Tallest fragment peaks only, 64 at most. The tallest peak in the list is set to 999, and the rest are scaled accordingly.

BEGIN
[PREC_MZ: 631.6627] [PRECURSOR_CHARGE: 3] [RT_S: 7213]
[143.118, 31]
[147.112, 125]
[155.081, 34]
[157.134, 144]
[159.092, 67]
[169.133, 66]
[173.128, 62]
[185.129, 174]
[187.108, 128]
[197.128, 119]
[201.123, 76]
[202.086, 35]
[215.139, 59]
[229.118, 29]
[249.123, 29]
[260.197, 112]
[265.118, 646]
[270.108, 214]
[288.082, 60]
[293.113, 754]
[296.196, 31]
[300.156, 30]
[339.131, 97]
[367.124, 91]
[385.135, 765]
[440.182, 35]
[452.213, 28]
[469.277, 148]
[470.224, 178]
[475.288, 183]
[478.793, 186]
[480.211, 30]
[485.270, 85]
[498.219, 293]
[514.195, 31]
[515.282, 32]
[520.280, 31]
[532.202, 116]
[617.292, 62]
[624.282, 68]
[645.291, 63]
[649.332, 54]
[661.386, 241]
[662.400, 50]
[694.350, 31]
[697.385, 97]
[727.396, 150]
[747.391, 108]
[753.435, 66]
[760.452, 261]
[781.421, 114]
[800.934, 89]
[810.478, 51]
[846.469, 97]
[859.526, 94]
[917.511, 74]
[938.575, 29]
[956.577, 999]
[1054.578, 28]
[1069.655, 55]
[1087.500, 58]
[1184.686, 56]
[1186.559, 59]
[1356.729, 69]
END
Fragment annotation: y9 = 956.58, internal-PGDD = 385.14, b2 = 293.11, a2 = 265.12, internal-PGDDI = 498.22, y7 = 760.45, y6 = 661.39, internal-PGD = 270.11, y9++ = 478.79, y5 = 475.29, internal-AL = 185.13, y14++ = 727.40, internal-AL-CO = 157.13, y1 = 147.11, internal-PV = 197.13, y2 = 260.20, y8 = 859.53, y15++ = 800.93, y14+++ = 485.27, y4-NH3++ = 201.12, y13 = 1356.73, internal-PV-CO = 169.13, internal-GDD = 288.08, y11 = 1184.69, y10 = 1069.66, b3 = 440.18, internal-PG = 155.08, internal-PVV = 296.20, y9-H2O = 938.58, internal-DI = 229.12
Call: YEFPGDDIPVVK(cm)GSALK (favoured)
Observed mass: 1891.966 Da

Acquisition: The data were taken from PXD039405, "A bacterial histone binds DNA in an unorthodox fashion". The sample: organism: Bdellovibrio bacteriovorus; material: cells; extract: whole cell extract; method: Q Exactive, HCD, 120 min gradient. Peptides were produced with trypsin as the protease. Fragmentation method: HCD.